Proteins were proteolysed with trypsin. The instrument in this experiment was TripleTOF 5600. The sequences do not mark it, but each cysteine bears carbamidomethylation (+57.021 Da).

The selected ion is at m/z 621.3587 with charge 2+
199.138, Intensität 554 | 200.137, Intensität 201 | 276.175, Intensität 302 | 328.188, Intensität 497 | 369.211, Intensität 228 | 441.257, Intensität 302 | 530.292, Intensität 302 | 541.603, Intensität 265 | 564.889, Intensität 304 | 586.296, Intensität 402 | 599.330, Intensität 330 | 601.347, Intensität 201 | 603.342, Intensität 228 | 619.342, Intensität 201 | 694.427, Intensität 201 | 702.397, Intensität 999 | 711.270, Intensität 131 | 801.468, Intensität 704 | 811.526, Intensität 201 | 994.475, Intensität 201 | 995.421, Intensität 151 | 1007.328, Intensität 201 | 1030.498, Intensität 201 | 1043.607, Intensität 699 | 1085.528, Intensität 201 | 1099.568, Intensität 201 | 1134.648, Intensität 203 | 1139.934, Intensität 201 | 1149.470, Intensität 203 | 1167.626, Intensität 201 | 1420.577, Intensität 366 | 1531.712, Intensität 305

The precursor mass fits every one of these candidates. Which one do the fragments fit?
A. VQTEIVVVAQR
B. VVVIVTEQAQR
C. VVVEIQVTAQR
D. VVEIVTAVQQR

Answer: D
Matched b and y ions: 0 for A, 2 for B, 3 for C and 8 for D.

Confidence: 99%
Ion assignments: {"y4": 530.292, "y5": 601.347, "y6": 702.397, "y7": 801.468, "y9": 1043.607, "b2": 199.138, "b3": 328.188, "b4": 441.257, "b8": 811.526, "b7-H2O": 694.427}